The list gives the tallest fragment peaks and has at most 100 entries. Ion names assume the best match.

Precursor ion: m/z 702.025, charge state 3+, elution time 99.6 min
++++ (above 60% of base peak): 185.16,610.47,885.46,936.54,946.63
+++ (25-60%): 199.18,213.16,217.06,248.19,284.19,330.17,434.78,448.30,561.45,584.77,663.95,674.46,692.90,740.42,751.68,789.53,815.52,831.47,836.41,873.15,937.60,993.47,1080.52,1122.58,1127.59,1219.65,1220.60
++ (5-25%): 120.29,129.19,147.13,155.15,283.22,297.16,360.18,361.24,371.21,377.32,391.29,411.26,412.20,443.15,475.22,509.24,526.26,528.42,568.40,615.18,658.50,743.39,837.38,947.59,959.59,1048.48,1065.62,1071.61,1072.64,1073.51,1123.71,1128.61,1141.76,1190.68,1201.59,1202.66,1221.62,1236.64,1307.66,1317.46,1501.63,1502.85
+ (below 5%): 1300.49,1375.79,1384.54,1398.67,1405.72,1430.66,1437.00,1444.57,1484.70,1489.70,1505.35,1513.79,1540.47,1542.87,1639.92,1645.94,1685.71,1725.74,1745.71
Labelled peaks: 147.13 (y1 +K), 248.19 (y2 +T), 361.24 (y3 +I), 448.30 (y4 +S), 561.45 (y5 +I), 674.46 (y6 +I), 789.53 (y7 +D), 936.54 (y8 +F), 1065.62 (y9 +E), 1122.58 (y10 +G), 1219.65 (y11 +P), 610.47 (y11^2), 751.68 (y14^2 +PGQ), 815.52 (y15^2 +K), 873.15 (y16^2 +D), 946.63 (y17^2 +F), 663.95 (y18^3 +P), 213.16 (b2 +DP), 360.18 (b3 +F), 475.22 (b4 +D), 885.46 (b8), 443.15 (b8^2), 584.77 (b11^2 +PGE), 658.50 (b12^2 +F), 1430.66 (b13 +D), 129.19 (y1-H2O), 1484.70 (y14-NH3), 185.16 (a2), 937.60 (y8 iso1), 1123.71 (y10 iso1), 1220.60 (y11 iso1)
Possible sequences: {"DPFDKPGQPGEFDIISITK": "99%"}
Formula: C96H146N22O31; Bonds covered: 16 of 18; Protein match: Titin isoform X1 (ttn.2, A0AC58GHF7); Position in protein: 29122-29140; Species: Danio rerio

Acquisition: The biological material was derived from Danio rerio. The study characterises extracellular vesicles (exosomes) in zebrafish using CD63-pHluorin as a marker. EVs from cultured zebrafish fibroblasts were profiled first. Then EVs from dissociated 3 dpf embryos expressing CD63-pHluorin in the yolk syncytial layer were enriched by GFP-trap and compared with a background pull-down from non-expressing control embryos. Recorded for this sample: material: extracellular vesicles. Proteolysis: trypsin. Setup: LTQ Orbitrap, HCD. Fragment m/z values are accurate only to about 0.5.